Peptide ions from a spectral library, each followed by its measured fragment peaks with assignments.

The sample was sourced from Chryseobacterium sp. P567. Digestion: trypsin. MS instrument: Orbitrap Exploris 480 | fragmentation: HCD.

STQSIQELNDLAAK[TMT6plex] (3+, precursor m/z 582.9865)
[
110.071 6
115.086 3 internal AA-CO
116.070 4
120.081 4
136.076 3
143.081 5 internal AA
157.134 2 internal LA-CO
161.092 7 a2
171.076 9 b2-H2O
173.128 3 internal SI-CO
173.150 1
175.119 2
185.128 3 internal LA
188.103 2 internal QS-CO
189.087 6 b2
197.128 3
198.087 7 internal QS-H2O
201.123 8 internal SI
202.078 21
212.103 3 internal TQ-H2O
213.051 2
215.139 3 internal EL-CO
216.098 3 internal QS
225.124 3 internal EL-H2O
228.134 4 internal LN
229.119 2 internal DL
230.077 10 internal ND
230.113 4 internal TQ
230.170 15 tag ion
240.098 3 internal QE-H2O
241.082 4
242.150 3 internal IQ
243.134 1 internal EL
244.093 2
248.181 2
258.108 9 internal QE
281.125 1
294.145 2
299.135 7 b3-H2O
308.161 2
311.172 3 internal QSI-H2O
312.156 1
317.146 4 b3
326.135 6
329.182 4 internal QSI
339.166 3
343.161 10 internal LND
353.183 3 internal IQE-H2O
354.166 2
359.156 2
368.156 2
371.194 7 internal IQE
375.274 2
376.276 49 y1
380.157 3
381.159 6
386.167 15 b4-H2O
404.178 8 b4
411.224 1
433.297 3
437.167 2
440.214 3
446.310 4
447.313 89 y2
452.195 3
454.193 3
454.231 2
458.224 4 internal SIQE
471.257 3
472.204 4 internal ELND
481.240 4
489.267 2 a5
499.251 10 b5-H2O
517.264 4 b5
517.347 4
518.350 100 y3
546.382 4
553.299 2
565.227 2
568.274 2
569.258 2
600.262 6
609.298 2
610.283 1
627.311 2 b6-H2O
631.435 15 y4
645.318 3 b6
659.464 2
696.321 2
738.342 2
746.460 8 y5
756.352 4 b7-H2O
757.345 2
774.362 6 b7
860.503 6 y6
887.444 2 b8
919.474 2
928.437 2
973.586 2 y7
1116.516 4 b10
]
Match confidence: very strong, 99%

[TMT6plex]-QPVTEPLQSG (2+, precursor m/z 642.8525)
[
110.071 2
110.510 1
145.061 1 y2-H2O
147.077 2
163.071 8 y2
169.133 1 internal PV-CO
170.092 1
171.076 5
175.119 1
176.160 2
183.149 23 internal PL-CO
188.103 1 internal QS-CO
197.128 2 internal PV
198.087 4 internal QS-H2O
199.071 11
202.078 13
211.144 16 internal PL
213.087 3 internal TE-H2O
216.098 4 internal QS
227.103 1 internal EP
228.171 7
230.170 8 tag ion
231.097 3 internal TE
242.150 3 internal LQ
255.109 3
256.093 7
263.681 10
273.119 18 y3-H2O
274.104 6 y3-NH3
277.679 3
280.166 1 internal PVT-H2O
291.130 7 y3
298.176 2 internal PVT
319.197 10
328.150 2 internal TEP
328.203 5
330.234 6 a1
339.203 21 internal PLQ
358.229 44 b1
376.275 1
383.719 9
392.723 1
399.223 1
409.209 2
416.235 7
426.236 2 internal PLQS
427.219 3 internal PVTE
441.250 2
455.281 4 b2
483.258 2 y5-H2O
484.243 3 y5-NH3
501.267 6 y5
501.323 2
524.271 1 internal PVTEP
526.355 5 a3
529.318 8
554.350 26 b3
609.361 1
611.370 3
614.406 1
627.402 3 a4
637.389 12 b4-H2O
655.398 22 b4
712.418 1
738.432 2
740.413 4
756.445 17 a5
766.430 10 b5-H2O
783.435 2
784.440 100 b5
881.492 9 b6
948.570 1
966.582 9 a7
976.569 2 b7-H2O
994.577 20 b7
]
Match confidence: very strong, 99%

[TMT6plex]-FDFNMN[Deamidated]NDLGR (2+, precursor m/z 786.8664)
[
110.071 15
120.081 20 Imm-F
133.061 18
136.076 13
158.093 6 y1-NH3
159.077 6
173.056 6
173.150 5
175.119 20 y1
175.157 6
186.153 4
187.144 9
188.160 7
190.082 13
197.128 7
202.078 60
215.114 5 y2-NH3
215.139 12
230.170 96 tag ion
244.093 6
248.181 8
256.166 4
273.213 7
291.130 8
301.114 11
301.208 17
316.187 4
325.187 4
327.131 5
328.714 4
329.239 6
343.255 6
344.214 5
345.224 41 y3
349.244 6 a1
359.213 4
376.276 33
377.239 7 b1
402.254 7
404.214 4
414.737 7
430.251 22
430.286 5
458.280 22
460.251 10 y4
473.256 6
473.292 4
473.328 11
489.360 12
492.265 21 b2
507.316 5
545.277 100
557.350 28
562.303 9
574.293 23 y5
576.827 5
586.339 9
639.332 4 b3
645.339 28
655.415 5
656.352 4
656.418 48
672.349 4
673.333 84
689.317 4 y6
694.403 11
699.421 4
701.441 14
734.445 4
735.444 4
742.356 35
743.390 5
753.373 13 b4
759.381 92
770.353 5
771.443 18
777.957 4
778.355 4 parent-NH3(2+)
828.466 21
864.505 4
884.411 8 b5
900.568 6
928.528 5
955.526 5
956.525 42
999.448 9 b6
1031.501 4
1041.616 4
1069.604 12
1081.474 14 y9
1113.488 6 b7
1152.644 10
1170.645 6
1196.498 6 y10
1228.515 15 b8
1414.602 4
1415.602 7
1415.789 5
1416.589 10
1417.612 7
]
Match confidence: very strong, 98%

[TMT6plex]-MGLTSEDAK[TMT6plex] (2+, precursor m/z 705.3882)
[
110.071 1
139.073 2
139.184 4
158.129 1
158.136 2
159.133 2
175.156 4
176.159 8
188.159 7
202.077 16
230.170 62 tag ion
248.180 2
290.187 1
333.215 14 a1
361.210 18 b1
361.239 1
376.275 17 y1
418.232 18 b2
447.312 62 y2
457.789 1
503.320 12 a3
527.836 2
531.315 17 b3
541.833 3
562.340 12 y3
577.371 2
588.335 1
591.368 5
604.370 3 a4
614.349 1 b4-H2O
626.826 1
632.363 12 b4
640.902 5
673.383 2
683.373 6
687.424 1
690.386 1
691.380 5 y4
696.383 15 parent-H2O(2+)
701.381 2 b5-H2O
719.395 6 b5
721.336 1
722.334 2
760.400 1 y5-H2O
778.413 17 y5
820.450 3
848.436 8 b6
861.448 1 y6-H2O
865.465 1
866.450 1
879.460 20 y6
891.464 2
892.439 3
945.453 2 b7-H2O
963.463 48 b7
992.544 6 y7
1006.504 1 a8
1023.480 1
1031.551 2 y8-H2O
1034.500 7 b8
1049.565 24 y8
1052.511 6
1093.512 1
1095.519 2
1162.601 1
1180.607 15
1204.603 1
1208.621 2
1216.606 2
1222.622 1
1233.636 3
1234.628 12
1251.643 45
1252.643 100
1255.665 1
1281.641 1
]
Match confidence: very strong, 99%

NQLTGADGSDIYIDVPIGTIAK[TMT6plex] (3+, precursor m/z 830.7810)
[
110.071 2
115.050 2
115.086 10
119.728 3
120.081 4
132.077 9
132.102 3
136.076 42 Imm-Y
171.113 4
183.149 36
187.107 2
187.144 2
189.123 7
197.128 3
198.124 10
201.123 2
202.078 11
209.055 2
211.144 12
226.082 8 b2-NH3
226.118 66
228.134 3
229.118 4
230.170 14 tag ion
243.109 22 b2
244.093 2 internal GAD
246.144 5
249.160 8
254.150 3
268.165 8 internal PIG
277.154 5
311.207 4
325.187 3
339.166 3 b3-NH3
339.202 18
340.163 2
351.203 12
356.193 11 b3
359.228 8
361.189 2
369.213 6 internal PIGT
375.115 3 internal DGSD
376.275 28 y1
392.181 12 internal DIY
396.224 6
425.711 4
440.214 3 b4-NH3
447.313 61 y2
453.246 2
455.799 5 y7-H2O(2+)
457.241 6 b4
464.285 2
464.805 9 y7(2+)
482.733 2
503.172 2
521.292 4
539.276 4
544.368 2
560.396 18 y3
567.316 3
568.270 2 b6-NH3
584.340 34
585.290 3
604.221 4
622.340 2
650.334 15
661.444 12 y4
699.294 3
700.331 3 b7
700.453 6 y5-H2O
717.304 5
718.465 45 y5
721.371 14
822.420 4
832.552 4
850.413 27
880.362 2
910.591 11 y7-H2O
928.601 62 y7
936.460 10
941.394 4 b10-H2O
942.383 3 b10-NH3
947.429 2
948.457 2
959.404 15 b10
964.456 100
1027.668 3 y8
1032.529 2
1033.547 3
1037.455 2
1049.545 17
1054.480 5 b11-H2O
1060.516 3
1072.489 10 b11
1077.540 56
1142.696 5 y9
1217.542 2 b12-H2O
1218.529 2 b12-NH3
1235.547 3 b12
1302.652 5
]
Match confidence: very strong, 99%